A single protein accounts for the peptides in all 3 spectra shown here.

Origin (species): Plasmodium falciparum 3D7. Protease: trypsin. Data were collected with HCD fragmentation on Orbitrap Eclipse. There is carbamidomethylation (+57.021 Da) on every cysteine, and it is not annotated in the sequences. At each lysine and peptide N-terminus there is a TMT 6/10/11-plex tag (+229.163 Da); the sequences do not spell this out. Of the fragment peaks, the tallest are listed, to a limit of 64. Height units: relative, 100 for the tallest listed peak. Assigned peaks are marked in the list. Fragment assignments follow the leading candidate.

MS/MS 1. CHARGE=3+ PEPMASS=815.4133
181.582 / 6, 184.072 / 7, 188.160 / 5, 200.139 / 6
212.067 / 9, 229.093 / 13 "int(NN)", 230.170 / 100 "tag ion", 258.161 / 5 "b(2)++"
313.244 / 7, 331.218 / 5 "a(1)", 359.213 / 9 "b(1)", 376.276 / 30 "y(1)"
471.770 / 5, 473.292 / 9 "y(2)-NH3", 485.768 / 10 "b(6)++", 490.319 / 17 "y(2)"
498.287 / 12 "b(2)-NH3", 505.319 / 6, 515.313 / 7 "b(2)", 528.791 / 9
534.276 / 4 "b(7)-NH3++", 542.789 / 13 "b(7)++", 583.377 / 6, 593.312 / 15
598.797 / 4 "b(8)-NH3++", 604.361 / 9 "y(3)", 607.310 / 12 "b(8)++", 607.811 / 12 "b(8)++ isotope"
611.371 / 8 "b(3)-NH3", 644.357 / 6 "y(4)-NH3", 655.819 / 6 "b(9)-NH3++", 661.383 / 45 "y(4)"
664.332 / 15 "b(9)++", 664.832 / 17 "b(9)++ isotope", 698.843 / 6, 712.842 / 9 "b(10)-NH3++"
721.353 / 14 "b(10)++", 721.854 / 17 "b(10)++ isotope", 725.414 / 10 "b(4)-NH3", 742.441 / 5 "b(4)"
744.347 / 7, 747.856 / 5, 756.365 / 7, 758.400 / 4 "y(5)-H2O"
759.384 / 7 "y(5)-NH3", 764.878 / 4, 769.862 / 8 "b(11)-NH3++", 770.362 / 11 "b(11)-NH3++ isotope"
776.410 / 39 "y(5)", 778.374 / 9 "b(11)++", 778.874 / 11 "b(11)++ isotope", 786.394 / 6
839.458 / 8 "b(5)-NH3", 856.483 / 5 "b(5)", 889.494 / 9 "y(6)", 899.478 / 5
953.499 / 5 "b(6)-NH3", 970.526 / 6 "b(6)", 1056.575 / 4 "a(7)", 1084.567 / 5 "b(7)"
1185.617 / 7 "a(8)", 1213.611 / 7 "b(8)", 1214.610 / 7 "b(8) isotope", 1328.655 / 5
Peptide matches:
- ERINNNNENNNIDGNNK - firm

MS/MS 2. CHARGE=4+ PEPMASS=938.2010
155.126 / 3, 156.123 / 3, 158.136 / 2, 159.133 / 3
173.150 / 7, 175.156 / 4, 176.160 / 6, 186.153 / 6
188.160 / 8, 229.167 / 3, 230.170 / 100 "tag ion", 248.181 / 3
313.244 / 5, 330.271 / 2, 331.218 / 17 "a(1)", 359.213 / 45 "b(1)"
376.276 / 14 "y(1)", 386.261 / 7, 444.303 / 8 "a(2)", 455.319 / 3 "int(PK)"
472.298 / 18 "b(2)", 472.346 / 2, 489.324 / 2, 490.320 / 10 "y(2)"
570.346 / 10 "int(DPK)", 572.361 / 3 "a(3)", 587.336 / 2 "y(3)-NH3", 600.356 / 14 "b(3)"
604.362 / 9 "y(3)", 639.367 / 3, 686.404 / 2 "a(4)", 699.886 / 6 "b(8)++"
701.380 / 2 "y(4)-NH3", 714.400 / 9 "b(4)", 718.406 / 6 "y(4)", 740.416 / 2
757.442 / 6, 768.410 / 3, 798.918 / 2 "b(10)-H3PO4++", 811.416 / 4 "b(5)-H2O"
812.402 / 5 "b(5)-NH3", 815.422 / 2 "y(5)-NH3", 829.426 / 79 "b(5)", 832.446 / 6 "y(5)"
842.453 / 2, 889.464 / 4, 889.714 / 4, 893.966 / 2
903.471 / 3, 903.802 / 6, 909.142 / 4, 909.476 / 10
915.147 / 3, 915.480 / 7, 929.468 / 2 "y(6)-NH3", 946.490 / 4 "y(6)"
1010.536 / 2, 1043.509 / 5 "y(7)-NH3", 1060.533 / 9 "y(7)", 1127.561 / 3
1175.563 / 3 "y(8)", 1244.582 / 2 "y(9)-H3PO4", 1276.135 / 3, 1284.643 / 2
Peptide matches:
- EIQNDPKDS(ph)ELEKNS(ph)DNNNNNNK - firm

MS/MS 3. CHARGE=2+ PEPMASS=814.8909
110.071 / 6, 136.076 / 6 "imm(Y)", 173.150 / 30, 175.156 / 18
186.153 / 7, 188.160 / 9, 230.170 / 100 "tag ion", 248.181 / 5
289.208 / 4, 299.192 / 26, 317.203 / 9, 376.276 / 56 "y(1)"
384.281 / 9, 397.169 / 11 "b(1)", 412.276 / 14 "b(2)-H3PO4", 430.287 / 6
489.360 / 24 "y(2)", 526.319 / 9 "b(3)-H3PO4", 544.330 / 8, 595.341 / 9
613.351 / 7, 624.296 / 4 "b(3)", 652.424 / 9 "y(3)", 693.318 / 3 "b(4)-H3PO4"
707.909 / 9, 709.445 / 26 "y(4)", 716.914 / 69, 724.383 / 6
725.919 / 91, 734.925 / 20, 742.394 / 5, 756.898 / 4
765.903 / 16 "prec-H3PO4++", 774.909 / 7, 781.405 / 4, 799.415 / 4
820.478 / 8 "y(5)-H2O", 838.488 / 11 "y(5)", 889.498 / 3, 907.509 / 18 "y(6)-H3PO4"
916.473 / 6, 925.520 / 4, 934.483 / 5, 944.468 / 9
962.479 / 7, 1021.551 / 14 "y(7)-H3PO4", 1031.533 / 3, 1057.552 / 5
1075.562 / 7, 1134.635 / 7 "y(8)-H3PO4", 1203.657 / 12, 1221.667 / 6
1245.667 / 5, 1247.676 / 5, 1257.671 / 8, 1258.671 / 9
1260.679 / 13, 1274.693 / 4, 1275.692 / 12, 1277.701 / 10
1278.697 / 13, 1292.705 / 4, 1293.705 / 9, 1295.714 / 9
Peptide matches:
- S(ph)LNS(ph)EGYIK - firm

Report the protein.
Bromodomain protein, putative (PF3D7_1234100, Q8I581).